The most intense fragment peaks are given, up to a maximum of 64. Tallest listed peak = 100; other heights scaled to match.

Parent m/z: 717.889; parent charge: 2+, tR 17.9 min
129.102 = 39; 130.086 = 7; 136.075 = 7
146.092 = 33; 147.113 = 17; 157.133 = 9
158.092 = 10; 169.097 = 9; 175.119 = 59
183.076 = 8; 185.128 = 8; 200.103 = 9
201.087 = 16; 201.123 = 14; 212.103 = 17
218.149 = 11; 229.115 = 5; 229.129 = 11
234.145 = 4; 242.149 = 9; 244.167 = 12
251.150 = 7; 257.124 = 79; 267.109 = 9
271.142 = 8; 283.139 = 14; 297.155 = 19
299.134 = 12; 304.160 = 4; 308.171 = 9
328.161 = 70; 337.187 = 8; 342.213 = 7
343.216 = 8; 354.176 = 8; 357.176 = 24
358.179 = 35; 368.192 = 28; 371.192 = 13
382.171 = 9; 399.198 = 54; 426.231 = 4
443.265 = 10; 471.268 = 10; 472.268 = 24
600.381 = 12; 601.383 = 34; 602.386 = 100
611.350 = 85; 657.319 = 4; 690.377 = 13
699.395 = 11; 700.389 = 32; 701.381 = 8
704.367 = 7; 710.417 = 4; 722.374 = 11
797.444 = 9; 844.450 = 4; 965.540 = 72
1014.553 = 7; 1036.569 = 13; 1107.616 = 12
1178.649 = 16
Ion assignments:
129.102: y1-H2O
130.086: y1-NH3
147.113: y1
229.129: a2
244.167: y2
257.124: b2
271.142: int(QAA)
297.155: int(PAQ)
328.161: b3
368.192: int(PAQA)
382.171: b4-NH3
399.198: b4
426.231: y4-NH3
443.265: y4
611.350: y6
710.417: y7
797.444: y8
965.540: y10
1036.569: y11
1107.616: y12
1178.649: y13
Sequence: [Carbamidomethyl]-AQAAAPASVPAQAPK
Conf.: more likely than not
Measured neutral mass: 1433.763 Da

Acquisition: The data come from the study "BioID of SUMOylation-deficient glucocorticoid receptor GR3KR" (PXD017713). The sample was prepared from Homo sapiens. Experimental condition: strain: Flp-In 293 T-REx; material: cells; genotype: BirA*-GR3KR SUMOylation-deficient glucocorticoid receptor (K277,293,703R), tetracycline-inducible; treatment: vehicle (ethanol); time: 6 h; extract: Strep-Tactin biotin pull-down. Protease: trypsin. Instrument and fragmentation method: LTQ Orbitrap Elite, HCD.